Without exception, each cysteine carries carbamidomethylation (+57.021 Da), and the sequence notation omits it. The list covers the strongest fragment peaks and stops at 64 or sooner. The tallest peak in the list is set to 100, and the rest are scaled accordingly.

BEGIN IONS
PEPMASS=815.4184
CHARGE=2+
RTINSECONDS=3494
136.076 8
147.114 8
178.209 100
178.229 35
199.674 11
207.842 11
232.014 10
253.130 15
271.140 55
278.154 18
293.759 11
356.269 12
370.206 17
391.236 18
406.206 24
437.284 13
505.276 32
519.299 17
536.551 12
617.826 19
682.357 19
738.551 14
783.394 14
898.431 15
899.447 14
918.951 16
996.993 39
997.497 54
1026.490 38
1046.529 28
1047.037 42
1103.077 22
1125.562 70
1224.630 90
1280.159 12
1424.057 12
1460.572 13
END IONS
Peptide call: YK[+114.0429]VVQDTYQIMK
Est. probability: 99%
PTMs: a diglycine remnant of ubiquitin on K2 | Molecular formula: C73H116N18O22S | Precursor mass error: -0.6 ppm | Cleavages seen: 10 of 11 | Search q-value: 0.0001 | Protein: Hepatocyte growth factor-regulated tyrosine kinase substrate (HGS, O14964) | Taxon: Homo sapiens | Order not shown by the fragments: Y1-K2
Labelled peaks: 136.076 (imm(Y)); 147.114 (y1); 278.154 (y2); 391.236 (y3); 406.206 (b2); 505.276 (b3); 519.299 (y4); 682.357 (y5); 783.394 (y6); 898.431 (y7); 1026.490 (y8); 1125.562 (y9); 1224.630 (y10)

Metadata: Species sampled: Homo sapiens. Recorded for this sample: strain: HEK293T; material: cells; genotype: mysterin RING finger mutant (H4014N) overexpression; extract: K-ε-GG ubiquitin remnant peptide enrichment. The proteins had been digested by trypsin. The peptide ions were fragmented by HCD; the mass spectrometer was Orbitrap Fusion Lumos.